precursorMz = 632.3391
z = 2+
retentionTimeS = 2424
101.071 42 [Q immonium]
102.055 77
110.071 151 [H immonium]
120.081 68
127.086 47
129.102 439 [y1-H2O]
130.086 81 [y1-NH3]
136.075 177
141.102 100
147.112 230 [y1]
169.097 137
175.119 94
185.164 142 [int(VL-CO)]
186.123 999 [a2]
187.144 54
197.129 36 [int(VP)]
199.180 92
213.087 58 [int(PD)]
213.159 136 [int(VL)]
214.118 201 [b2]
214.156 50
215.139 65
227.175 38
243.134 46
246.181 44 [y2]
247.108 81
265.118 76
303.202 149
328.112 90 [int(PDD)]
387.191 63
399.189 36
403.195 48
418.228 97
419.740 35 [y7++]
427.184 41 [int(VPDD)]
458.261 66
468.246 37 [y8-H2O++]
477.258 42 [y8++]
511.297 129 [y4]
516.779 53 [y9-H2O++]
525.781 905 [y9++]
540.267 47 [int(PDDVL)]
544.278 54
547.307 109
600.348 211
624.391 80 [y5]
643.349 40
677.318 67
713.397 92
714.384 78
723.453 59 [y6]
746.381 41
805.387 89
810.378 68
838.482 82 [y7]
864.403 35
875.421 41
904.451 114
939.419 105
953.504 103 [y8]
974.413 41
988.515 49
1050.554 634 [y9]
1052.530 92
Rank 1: NVPDDVLHQVK (confident)
PTMs: none
Elemental formula: C55H90N16O18
Calculated mass: 1262.6619 Da
Precursor error: +1.4 ppm
Matched intensity: 62%
Measured neutral mass: 1262.664 Da

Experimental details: Sample from Nasonia vitripennis. Proteins were digested with trypsin. The experiment used Q Exactive HF as its mass spectrometer.